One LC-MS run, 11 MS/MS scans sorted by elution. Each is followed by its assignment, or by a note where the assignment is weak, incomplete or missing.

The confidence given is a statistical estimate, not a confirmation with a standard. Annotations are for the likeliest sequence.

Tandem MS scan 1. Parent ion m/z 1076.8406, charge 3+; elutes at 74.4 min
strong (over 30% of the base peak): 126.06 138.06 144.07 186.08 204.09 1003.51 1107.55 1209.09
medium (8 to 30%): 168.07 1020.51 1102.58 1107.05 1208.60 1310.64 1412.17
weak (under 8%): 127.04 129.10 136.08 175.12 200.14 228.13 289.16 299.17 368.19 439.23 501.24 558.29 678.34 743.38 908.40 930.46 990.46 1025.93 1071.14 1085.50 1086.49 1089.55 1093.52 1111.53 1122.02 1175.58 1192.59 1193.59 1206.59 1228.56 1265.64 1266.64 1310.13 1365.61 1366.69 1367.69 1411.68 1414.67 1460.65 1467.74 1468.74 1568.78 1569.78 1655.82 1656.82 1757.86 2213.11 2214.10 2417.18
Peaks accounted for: 175.12 y1 +R, 289.16 y2 +N, 501.24 y4 +PN[Deamidated], 1086.49 y10, 1460.65 y13 +PYN, 908.40 y18++, 743.38 b6, 1228.56 b24++, 1071.14 parent-NH3+++, 136.08 Y immonium
Sequence: RPPYTQPGSQDVSPGGGSPYNPESGSQPN[Deamidated]NR [50%]; RPPYTQPGSQDVSPGGGSPYNPESGSQPNN[Deamidated]R [10%]
The doubt is over which residue is modified.

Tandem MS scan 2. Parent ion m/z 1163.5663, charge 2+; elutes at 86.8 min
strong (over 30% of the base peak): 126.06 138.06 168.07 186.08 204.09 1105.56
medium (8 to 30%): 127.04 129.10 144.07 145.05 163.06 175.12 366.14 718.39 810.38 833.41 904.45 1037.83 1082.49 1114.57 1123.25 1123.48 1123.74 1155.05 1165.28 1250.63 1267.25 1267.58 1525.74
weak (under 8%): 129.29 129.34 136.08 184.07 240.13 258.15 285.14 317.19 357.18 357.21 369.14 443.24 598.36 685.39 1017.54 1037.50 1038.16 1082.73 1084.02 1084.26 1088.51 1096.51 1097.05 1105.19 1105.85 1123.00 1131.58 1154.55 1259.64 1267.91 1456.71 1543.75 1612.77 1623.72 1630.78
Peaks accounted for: 175.12 y1 +R, 317.19 y3 +AA, 718.39 y7, 833.41 y8 +D, 904.45 y9 +A, 1017.54 y10 +L, 1131.58 y11 +N, 1259.64 y12 +Q, 357.21 b3 +KID, 598.36 b6 +AGL, 685.39 b7 +S, 1456.71 y14-H3PO4, 1543.75 y15-H3PO4, 1623.72 y15-H2O, 1630.78 y16-H3PO4, 1114.57 parent-H3PO4++, 1154.55 parent-H2O++, 1155.05 parent-NH3++
Sequence: KIDAGLSSS[Phospho]QQNLADSNSIAAR [75%]; KIDAGLSS[Phospho]SQQNLADSNSIAAR [20%]
The doubt is over which residue is modified.

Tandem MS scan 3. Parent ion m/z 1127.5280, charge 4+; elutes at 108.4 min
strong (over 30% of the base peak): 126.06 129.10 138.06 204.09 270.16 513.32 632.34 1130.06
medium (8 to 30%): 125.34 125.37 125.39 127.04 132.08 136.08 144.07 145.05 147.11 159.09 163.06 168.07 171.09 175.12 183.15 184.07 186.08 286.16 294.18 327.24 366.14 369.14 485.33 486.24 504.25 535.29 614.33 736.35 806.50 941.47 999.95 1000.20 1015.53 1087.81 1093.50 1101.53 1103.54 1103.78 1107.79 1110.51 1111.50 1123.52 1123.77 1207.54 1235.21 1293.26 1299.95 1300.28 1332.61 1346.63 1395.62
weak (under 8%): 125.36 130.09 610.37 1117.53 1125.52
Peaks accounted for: 147.11 y1 +K, 535.29 y4 +PYQ, 632.34 y5 +P, 1015.53 y9, 327.24 b3 +KVV, 513.32 b4 +W, 610.37 b5 +P, 806.50 b7 +PV, 129.10 y1-H2O, 130.09 y1-NH3, 485.33 a4, 294.18 internal-PPV, 486.24 internal-QPPY, 136.08 Y immonium, 159.09 W immonium
Sequence: KVVWPPVPETNGYHNPQQQSPVYDNNAQHS[Phospho]PSAQPPYQK [25%]; KVVWPPVPETNGYHNPQQQS[Phospho]PVYDNNAQHSPSAQPPYQK [10%]; KVVWPPVPETNGY[Phospho]HNPQQQSPVYDNNAQHSPSAQPPYQK [10%]; KVVWPPVPETNGYHNPQQQSPVY[Phospho]DNNAQHSPSAQPPYQK [5%]
The doubt is over which residue is modified.

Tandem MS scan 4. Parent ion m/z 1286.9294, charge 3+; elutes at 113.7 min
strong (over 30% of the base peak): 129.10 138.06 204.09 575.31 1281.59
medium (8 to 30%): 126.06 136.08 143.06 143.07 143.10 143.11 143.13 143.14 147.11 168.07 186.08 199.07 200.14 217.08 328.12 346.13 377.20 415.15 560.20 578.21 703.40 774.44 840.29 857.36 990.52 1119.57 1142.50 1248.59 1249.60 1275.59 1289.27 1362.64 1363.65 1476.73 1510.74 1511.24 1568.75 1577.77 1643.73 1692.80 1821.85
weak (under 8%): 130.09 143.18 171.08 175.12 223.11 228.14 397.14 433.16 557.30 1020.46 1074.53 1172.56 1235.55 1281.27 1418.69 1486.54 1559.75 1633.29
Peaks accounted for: 147.11 y1 +K, 377.20 y3 +TE, 575.31 y5 +PT, 703.40 y6 +K, 774.44 y7 +A, 990.52 y9 +SE, 1119.57 y10 +E, 1248.59 y11 +E, 1363.65 y12 +N[Deamidated], 1476.73 y13 +L, 1577.77 y14 +T, 1692.80 y15 +D, 1821.85 y16 +E, 1074.53 y19++ +VNI, 1510.74 y27++, 217.08 b2 +ES, 346.13 b3 +E, 433.16 b4 +S, 129.10 y1-H2O, 130.09 y1-NH3, 557.30 y5-H2O, 1559.75 y14-H2O, 199.07 b2-H2O, 328.12 b3-H2O, 415.15 b4-H2O, 578.21 b5-H2O, 1281.27 parent-NH3+++, 136.08 Y immonium, 1249.60 y11 13C, 1511.24 y27++ 13C
Sequence: ESESYENGKDETDKVVNIEDTLN[Deamidated]EESEAKPTTEK [80%]; ESESYEN[Deamidated]GKDETDKVVNIEDTLNEESEAKPTTEK [10%]
The doubt is over which residue is modified.

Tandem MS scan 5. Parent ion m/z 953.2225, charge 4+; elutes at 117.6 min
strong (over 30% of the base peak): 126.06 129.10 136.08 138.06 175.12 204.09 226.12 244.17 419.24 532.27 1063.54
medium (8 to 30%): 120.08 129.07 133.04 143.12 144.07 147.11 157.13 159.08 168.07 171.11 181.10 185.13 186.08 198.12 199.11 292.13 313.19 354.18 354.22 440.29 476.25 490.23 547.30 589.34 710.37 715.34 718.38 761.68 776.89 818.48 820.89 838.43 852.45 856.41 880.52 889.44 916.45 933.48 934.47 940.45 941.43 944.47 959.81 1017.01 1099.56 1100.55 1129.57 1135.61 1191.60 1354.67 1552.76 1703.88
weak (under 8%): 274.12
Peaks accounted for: 175.12 y1 +R, 419.24 y3 +PF, 547.30 y4 +Q, 710.37 y5 +Y, 838.43 y6 +Q, 1063.54 y8 +PQ, 532.27 y8++, 1191.60 y9 +Q, 1354.67 y10 +Y, 1552.76 y12 +PT, 776.89 y12++, 889.44 y14++ +PQ, 185.13 b2 +AL, 313.19 b3 +Q, 476.25 b4 +Y, 589.34 b5 +I, 718.38 b6 +E, 934.47 b8 +SQ[Deamidated], 1017.01 b17++, 1129.57 b19++ +PQ, 916.45 b8-H2O, 944.47 b16-NH3++, 157.13 a2, 171.11 internal-PT-CO, 181.10 internal-PT-H2O, 198.12 internal-PQ-CO, 199.11 internal-PT, 226.12 internal-PQ, 292.13 internal-QY, 354.18 internal-PQQ, 354.22 internal-PQK, 490.23 internal-TYQP, 715.34 internal-PQPTYQ, 120.08 F immonium, 136.08 Y immonium
Sequence: ALQYIESQ[Deamidated]PQKPQQTYQPQPTYQPQQYQPFR [30%]; ALQYIESQPQKPQQ[Deamidated]TYQPQPTYQPQQYQPFR [15%]; ALQYIESQPQKPQ[Deamidated]QTYQPQPTYQPQQYQPFR [15%]; ALQYIESQPQKPQQTYQ[Deamidated]PQPTYQPQQYQPFR [15%]
The doubt is over which residue is modified.

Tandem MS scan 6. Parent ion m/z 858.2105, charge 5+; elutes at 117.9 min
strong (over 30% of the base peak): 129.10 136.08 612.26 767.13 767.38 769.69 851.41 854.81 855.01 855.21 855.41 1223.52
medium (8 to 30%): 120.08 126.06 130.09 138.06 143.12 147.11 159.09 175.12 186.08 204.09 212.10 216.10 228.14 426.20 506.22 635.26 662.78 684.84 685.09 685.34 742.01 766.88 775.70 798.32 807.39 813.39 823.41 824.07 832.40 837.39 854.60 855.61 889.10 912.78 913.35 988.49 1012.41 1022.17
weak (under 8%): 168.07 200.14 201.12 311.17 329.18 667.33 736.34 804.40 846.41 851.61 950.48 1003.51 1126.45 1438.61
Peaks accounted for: 175.12 y1 +R, 506.22 y5, 635.26 y6 +E, 798.32 y7 +Y, 913.35 y8 +D, 1012.41 y9 +V, 1126.45 y10 +N, 1223.52 y11 +P, 612.26 y11++, 662.78 y12++ +T, 1438.61 y13 +N, 767.38 b12++, 742.01 b18+++, 775.70 b19+++ +T, 813.39 b20+++ +I, 851.41 b21+++ +N, 889.10 b22+++ +L, 912.78 b23+++ +A, 950.48 b24+++ +L, 988.49 b25+++ +N, 1022.17 b26+++ +T, 854.60 parent-H2O^5, 854.81 parent-NH3^5, 200.14 internal-IN-CO, 201.12 internal-SL, 212.10 internal-PN, 216.10 internal-NT, 228.14 internal-IN, 311.17 internal-PNV, 329.18 internal-TIN, 426.20 internal-PNVD, 136.08 Y immonium, 855.01 parent-NH3^5 13C, 855.21 parent-NH3^5 13C2, 855.41 parent-NH3^5 13C3
Sequence: [Carbamidomethyl]-YRPDEQPSLRPHHDSSTYTINLALNTPNVDYEGGGC[Carbamidomethyl]R [30%]; YRPDEQPSLRPH[Carbamidomethyl]HDSSTYTINLALNTPNVDYEGGGC[Carbamidomethyl]R [5%]
The doubt is over which residue is modified.

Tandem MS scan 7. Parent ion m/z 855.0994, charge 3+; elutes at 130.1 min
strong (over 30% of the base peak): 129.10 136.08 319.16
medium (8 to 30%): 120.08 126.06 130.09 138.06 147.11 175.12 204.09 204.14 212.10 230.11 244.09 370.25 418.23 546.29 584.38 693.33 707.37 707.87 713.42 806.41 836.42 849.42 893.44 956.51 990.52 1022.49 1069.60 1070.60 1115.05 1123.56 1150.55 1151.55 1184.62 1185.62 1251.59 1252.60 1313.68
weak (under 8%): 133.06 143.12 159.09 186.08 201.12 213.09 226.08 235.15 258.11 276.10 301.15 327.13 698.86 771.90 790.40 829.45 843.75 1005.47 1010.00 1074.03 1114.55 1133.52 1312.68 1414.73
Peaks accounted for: 147.11 y1 +K, 204.14 y2 +G, 319.16 y3 +N[Deamidated], 418.23 y4 +V, 546.29 y5 +Q, 693.33 y6 +M[Oxidation], 806.41 y7 +L, 893.44 y8 +S, 1022.49 y9 +E, 1150.55 y10 +Q, 1251.59 y11 +T, 370.25 b3 +KIQ, 584.38 b5 +TI, 713.42 b6 +E, 956.51 b8 +NE, 1184.62 b10 +LD, 1312.68 b11 +Q, 707.37 b12++ +T, 129.10 y1-H2O, 130.09 y1-NH3, 301.15 y3-H2O, 1133.52 y10-NH3, 1114.55 b19-NH3++, 849.42 parent-NH3+++, 201.12 internal-SL, 212.10 internal-QT-H2O, 226.08 internal-EN-H2O, 230.11 internal-QT, 244.09 internal-EN, 258.11 internal-QE, 276.10 internal-M[Oxidation]Q, 707.87 b12++ 13C, 1115.05 b19-NH3++ 13C, 1151.55 y10 13C, 1185.62 b10 13C, 1252.60 y11 13C, 1313.68 b11 13C
Sequence: KIQTIENELDQTQESLM[Oxidation]QVN[Deamidated]GK [99%]
Elemental formula: C106H179N29O42S
Bond coverage: 16 of 21

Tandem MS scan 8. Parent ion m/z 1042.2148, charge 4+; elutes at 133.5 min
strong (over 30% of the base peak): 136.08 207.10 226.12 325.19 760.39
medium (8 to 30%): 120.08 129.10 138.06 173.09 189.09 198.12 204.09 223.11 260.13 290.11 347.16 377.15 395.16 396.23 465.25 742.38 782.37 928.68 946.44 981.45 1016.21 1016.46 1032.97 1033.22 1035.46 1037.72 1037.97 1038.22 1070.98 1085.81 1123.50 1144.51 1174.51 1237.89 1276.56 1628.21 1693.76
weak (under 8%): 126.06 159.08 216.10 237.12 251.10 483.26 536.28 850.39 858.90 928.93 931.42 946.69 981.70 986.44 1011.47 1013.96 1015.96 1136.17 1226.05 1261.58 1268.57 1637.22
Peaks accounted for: 207.10 y2 +TS, 760.39 y8, 1035.46 y20++, 1070.98 y21++ +A, 1144.51 y22++ +F, 1226.05 y23++ +Y, 1276.56 y24++ +T, 395.16 b4, 1174.51 b11, 1136.17 b31+++, 189.09 y2-H2O, 260.13 y3-H2O, 347.16 y4-H2O, 742.38 y8-H2O, 290.11 b3-H2O, 377.15 b4-H2O, 931.42 b17-NH3++, 1037.72 parent-H2O++++, 1037.97 parent-NH3++++, 159.08 internal-TG, 173.09 internal-AT, 198.12 internal-PQ-CO, 216.10 internal-TN, 223.11 internal-SY-CO, 226.12 internal-PQ, 251.10 internal-SY, 325.19 internal-PQV, 396.23 internal-PQVA, 483.26 internal-PQVAS, 120.08 F immonium, 136.08 Y immonium, 1038.22 parent-NH3++++ 13C
Sequence: GSYSYTNTDGKPETITYFADETGYHAQGESIPQVASATS + a sodium ion in place of a proton (+21.982 Da) (site open) [40%]

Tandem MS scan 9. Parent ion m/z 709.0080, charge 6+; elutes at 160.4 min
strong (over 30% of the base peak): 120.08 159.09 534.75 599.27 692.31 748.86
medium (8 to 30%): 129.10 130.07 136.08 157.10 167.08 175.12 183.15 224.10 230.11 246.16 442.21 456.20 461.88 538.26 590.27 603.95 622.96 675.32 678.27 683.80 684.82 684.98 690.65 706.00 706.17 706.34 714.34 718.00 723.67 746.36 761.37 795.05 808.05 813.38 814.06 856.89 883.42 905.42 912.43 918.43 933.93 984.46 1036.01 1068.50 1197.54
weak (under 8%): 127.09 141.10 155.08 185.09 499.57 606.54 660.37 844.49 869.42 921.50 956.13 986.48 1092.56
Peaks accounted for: 175.12 y1 +R, 246.16 y2 +A, 538.26 y4 +YE, 675.32 y5 +H, 746.36 y6 +A, 883.42 y7 +H, 442.21 y7++, 1068.50 y9 +GQ, 534.75 y9++, 1197.54 y10 +E, 599.27 y10++, 692.31 y11++ +W, 461.88 y11+++, 748.86 y12++ +L, 499.57 y12+++, 813.38 y13++ +E, 856.89 y14++ +S, 905.42 y15++ +P, 603.95 y15+++, 933.93 y16++ +G, 622.96 y16+++, 984.46 y17++ +T, 678.27 b10++, 690.65 b16+++, 723.67 b17+++ +V, 761.37 b18+++ +L, 795.05 b19+++ +T, 814.06 b20+++ +G, 918.43 b23+++ +PSE, 956.13 b24+++ +L, 590.27 y10-H2O++, 683.80 y11-NH3++, 986.48 b16-H3PO4++, 1036.01 b17-H3PO4++, 1092.56 b18-H3PO4++, 706.00 parent-H2O^6, 706.17 parent-NH3^6, 127.09 internal-GP-CO, 155.08 internal-GP, 157.10 internal-PS-CO, 167.08 internal-PS-H2O, 185.09 internal-PS, 230.11 internal-TQ, 120.08 F immonium, 136.08 Y immonium, 159.09 W immonium, 706.34 parent-NH3^6 13C
Sequence: RS[Phospho]EEPDREFEKPIFTQVLTGPSELWEGQHAHYEAR [80%]

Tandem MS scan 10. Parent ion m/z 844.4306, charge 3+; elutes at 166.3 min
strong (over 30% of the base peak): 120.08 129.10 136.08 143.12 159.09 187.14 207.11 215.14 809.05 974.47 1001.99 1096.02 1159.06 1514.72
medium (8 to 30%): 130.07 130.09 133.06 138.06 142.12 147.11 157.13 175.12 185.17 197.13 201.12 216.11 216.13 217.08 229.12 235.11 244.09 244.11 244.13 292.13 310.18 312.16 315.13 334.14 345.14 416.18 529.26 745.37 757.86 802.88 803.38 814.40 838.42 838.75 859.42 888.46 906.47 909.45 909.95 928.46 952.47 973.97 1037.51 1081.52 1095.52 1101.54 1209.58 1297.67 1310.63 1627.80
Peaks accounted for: 147.11 y1 +K, 310.18 y2 +Y, 952.47 y7, 1081.52 y8 +E, 1209.58 y9 +Q, 1310.63 y10 +T, 1514.72 y12 +GF, 757.86 y12++, 1627.80 y13 +L, 814.40 y13++, 928.46 y15++ +DI, 1001.99 y16++ +F, 1037.51 y17++ +A, 1101.54 y18++ +Q, 1159.06 y19++ +D, 215.14 b2 +IT, 529.26 b5 +DQA, 129.10 y1-H2O, 130.09 y1-NH3, 197.13 b2-H2O, 312.16 b3-H2O, 909.95 b16-H2O++, 187.14 a2, 838.42 parent-H2O+++, 201.12 internal-DI-CO, 217.08 internal-TD, 229.12 internal-DI, 244.09 internal-DQ, 315.13 internal-DQA, 334.14 internal-AFD, 345.14 internal-TDQ, 416.18 internal-TDQA, 120.08 F immonium, 136.08 Y immonium, 838.75 parent-H2O+++ 13C
Sequence: ITDQAFDILGFTQEEKD[Carbamidomethyl]NVYK [20%]; ITDQAFDILGFTQEEK[Carbamidomethyl]DNVYK [20%]; LTDQAFDILGFTQEEK[Carbamidomethyl]DNVYK [20%]; ITDQAFDILGFTQEE[Carbamidomethyl]KDNVYK [15%]

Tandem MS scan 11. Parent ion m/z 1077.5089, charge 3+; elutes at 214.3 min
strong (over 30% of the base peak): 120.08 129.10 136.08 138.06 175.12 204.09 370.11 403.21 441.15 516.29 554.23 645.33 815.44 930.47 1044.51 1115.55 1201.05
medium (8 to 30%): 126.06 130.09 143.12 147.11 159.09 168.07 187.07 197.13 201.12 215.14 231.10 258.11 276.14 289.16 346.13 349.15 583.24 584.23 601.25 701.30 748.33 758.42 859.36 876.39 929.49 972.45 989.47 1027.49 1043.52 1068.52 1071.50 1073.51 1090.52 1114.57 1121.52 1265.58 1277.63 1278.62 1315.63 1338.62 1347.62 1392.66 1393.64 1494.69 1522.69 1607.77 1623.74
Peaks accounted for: 175.12 y1 +R, 289.16 y2 +N, 403.21 y3 +N, 516.29 y4 +L, 645.33 y5 +E, 758.42 y6 +I, 815.44 y7 +G, 930.47 y8 +N[Deamidated], 1044.51 y9 +N, 1115.55 y10 +A, 1278.62 y11 +Y, 1393.64 y12 +D, 1522.69 y13 +E, 1623.74 y14 +T, 1121.52 y19++, 1315.63 y22++ +FQL, 187.07 b2 +GE, 601.25 b6, 748.33 b7 +F, 876.39 b8 +Q, 989.47 b9 +L, 1090.52 b10 +T, 1347.62 b12 +EQ, 1494.69 b13 +F, 1607.77 b14 +L, 1027.49 y9-NH3, 583.24 b6-H2O, 584.23 b6-NH3, 859.36 b8-NH3, 972.45 b9-NH3, 1071.50 parent-H2O+++, 197.13 internal-LT-H2O, 215.14 internal-LT, 231.10 internal-TE, 258.11 internal-EQ, 276.14 internal-FQ, 346.13 internal-TED, 349.15 internal-YAN, 120.08 F immonium, 136.08 Y immonium
Sequence: GENNSVFQLTEQFLTEDYANN[Deamidated]GIELNNR [95%]
Elemental formula: C138H208N38O52
Bond coverage: 22 of 27

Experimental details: In terms of species, the sample is from Bombyx mori. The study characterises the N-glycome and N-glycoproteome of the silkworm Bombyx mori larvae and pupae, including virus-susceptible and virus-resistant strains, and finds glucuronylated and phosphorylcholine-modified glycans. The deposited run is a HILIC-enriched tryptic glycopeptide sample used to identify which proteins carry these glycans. Conditions of this sample: extract: HILIC glycopeptide enrichment, trypsin in-solution digest. Proteins were cut into peptides with trypsin. Instrument used: Q Exactive HF. Fragmentation used: HCD.